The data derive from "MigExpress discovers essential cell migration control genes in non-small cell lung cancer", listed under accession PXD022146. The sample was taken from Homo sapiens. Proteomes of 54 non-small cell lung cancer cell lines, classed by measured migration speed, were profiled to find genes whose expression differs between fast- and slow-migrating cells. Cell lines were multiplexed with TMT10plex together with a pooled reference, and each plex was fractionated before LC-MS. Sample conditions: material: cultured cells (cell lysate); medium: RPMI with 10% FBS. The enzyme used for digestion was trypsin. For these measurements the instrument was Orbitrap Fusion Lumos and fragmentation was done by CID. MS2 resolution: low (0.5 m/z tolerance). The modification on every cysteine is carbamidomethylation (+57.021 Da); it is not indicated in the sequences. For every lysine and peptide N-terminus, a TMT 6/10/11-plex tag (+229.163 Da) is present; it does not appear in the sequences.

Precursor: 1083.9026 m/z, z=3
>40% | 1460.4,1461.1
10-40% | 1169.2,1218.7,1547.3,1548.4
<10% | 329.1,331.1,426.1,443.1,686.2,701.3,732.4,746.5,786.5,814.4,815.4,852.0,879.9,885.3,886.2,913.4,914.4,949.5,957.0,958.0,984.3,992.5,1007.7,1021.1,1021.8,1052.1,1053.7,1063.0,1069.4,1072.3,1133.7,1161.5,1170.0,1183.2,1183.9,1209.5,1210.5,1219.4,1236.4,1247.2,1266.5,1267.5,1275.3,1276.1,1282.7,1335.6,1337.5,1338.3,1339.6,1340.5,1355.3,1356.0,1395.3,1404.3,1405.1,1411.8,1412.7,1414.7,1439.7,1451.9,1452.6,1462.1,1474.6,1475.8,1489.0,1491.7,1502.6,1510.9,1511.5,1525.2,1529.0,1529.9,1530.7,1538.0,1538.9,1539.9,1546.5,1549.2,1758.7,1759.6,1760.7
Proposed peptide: TPLCLVYCVRPGGPIAGPQVAGANENPGR (confidence 0.99)
Mods: only the fixed ones
Monoisotopic mass: 3248.6750 Da
Share of listed intensity explained: 48%
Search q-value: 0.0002
Neutral mass: 3248.686 Da
Order not fixed by the main ion series: L5-V6, Y7-C8, P11-I15, P18-Q19, A21-E25, N26-R29
Marked peaks: {"b1": 331.1, "y4": 443.1, "b4": 701.3, "b10(2+)": 746.5, "y9": 885.3, "y9 13C": 886.2, "b6": 913.4, "b6 13C": 914.4, "b15(2+)": 957.0, "y20(2+)": 958.0, "b16(2+)": 992.5, "y21(2+)": 1007.7, "b17(2+)": 1021.1, "b19(2+)": 1133.7, "y23(2+)": 1169.2, "b20(2+)": 1183.2, "y24(2+) or b21(2+)": 1218.7, "y13": 1266.5, "y13 13C": 1267.5, "y25(2+)": 1275.3, "y26(2+)": 1355.3, "b25(2+)": 1404.3, "y27(2+)": 1411.8, "y28(2+)": 1460.4, "b10-NH3": 1474.6, "b10-NH3 13C": 1475.8, "b28-H2O(2+)": 1529.0, "y19": 1758.7, "y19 13C": 1759.6}